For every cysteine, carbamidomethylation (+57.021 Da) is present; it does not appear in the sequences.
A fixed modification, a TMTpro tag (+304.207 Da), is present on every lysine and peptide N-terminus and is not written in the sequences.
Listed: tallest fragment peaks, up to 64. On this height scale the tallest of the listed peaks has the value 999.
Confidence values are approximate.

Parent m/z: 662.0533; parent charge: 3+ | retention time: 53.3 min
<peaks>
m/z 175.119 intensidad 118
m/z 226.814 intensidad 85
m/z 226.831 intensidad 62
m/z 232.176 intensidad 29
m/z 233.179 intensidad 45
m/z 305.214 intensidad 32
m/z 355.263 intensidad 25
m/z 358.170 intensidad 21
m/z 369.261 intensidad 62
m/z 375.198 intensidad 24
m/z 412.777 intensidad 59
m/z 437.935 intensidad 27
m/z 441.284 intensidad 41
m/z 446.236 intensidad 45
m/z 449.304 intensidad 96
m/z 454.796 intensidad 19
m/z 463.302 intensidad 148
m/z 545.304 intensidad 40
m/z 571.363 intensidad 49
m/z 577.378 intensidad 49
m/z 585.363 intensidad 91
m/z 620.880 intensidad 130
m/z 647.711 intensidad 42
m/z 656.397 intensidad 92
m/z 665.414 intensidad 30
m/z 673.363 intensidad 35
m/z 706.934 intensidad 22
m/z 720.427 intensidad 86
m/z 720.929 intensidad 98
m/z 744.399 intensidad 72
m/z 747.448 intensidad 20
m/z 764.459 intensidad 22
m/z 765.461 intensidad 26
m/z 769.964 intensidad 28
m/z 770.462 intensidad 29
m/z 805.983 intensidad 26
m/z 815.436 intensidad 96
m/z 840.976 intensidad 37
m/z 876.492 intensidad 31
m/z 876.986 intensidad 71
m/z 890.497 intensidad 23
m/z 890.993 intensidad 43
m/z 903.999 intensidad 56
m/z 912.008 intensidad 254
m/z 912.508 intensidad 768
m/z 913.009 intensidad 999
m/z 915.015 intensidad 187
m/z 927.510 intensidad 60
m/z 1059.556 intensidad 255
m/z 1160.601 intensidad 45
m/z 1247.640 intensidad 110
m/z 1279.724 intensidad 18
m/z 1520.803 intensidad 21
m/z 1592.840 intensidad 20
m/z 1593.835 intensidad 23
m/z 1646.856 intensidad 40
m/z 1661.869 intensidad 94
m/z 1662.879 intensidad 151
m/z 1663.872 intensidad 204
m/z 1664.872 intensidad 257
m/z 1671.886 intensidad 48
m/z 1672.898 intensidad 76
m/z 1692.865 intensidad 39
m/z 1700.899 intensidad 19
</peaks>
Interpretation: KSTPFAAQVAAER
Probability: 0.99
Modified residues: only the fixed ones; Formula: C76[13C]14H148N20[15N]4O25; Explained intensity: 29%; Backbone bonds with an ion: 10 of 12; Measured neutral mass: 1983.138 Da
Identified fragments: y(1) 175.119, tag ion 305.214, y(3)-NH3 358.170, b(1)++ 369.261, y(3) 375.198, b(2)++ 412.777, y(4) 446.236, b(3)++ 463.302, y(5) 545.304, b(5)++ 585.363, b(6)++ 620.880, b(7)++ 656.397, y(6) 673.363, b(8)++ 720.427, b(8)++ iso1 720.929, y(7) 744.399, b(9)++ 769.964, b(9)++ iso1 770.462, y(8) 815.436, y(10) 1059.556, y(11) 1160.601, y(12) 1247.640

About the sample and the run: Cleavage enzyme: trypsin. Instrument used: Orbitrap Fusion Lumos.